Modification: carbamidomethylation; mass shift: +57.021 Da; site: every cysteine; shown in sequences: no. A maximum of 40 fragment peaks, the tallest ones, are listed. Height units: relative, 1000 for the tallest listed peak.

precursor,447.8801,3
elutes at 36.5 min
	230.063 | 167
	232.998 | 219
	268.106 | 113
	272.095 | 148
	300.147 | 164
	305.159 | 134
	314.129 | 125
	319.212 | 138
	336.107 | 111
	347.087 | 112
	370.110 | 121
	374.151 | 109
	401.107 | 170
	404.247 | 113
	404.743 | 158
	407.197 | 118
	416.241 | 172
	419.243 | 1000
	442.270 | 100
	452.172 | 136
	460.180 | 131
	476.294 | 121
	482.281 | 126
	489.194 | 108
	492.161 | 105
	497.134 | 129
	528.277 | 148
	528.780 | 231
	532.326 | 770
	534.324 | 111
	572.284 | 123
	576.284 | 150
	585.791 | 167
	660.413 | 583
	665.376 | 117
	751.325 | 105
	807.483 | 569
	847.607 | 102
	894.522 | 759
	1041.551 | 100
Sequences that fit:
  GDDCSFKLPFR	near certain, 99%
Mods: only the fixed ones; Calculated mass: 1340.6183 Da; Mass error: +0.1 ppm; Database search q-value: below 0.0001; Measured neutral mass: 1340.618 Da
Peak labels: 419.243 -> y3; 532.326 -> y4; 894.522 -> y7; 660.413 -> y5; 807.483 -> y6; 576.284 -> y9-H2O 2+; 305.159 -> y2-NH3; 404.247 -> y6 2+

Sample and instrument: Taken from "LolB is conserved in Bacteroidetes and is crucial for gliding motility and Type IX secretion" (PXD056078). Sample source (organism): Flavobacterium johnsoniae. Enzyme: trypsin. Instrument of acquisition: timsTOF Pro.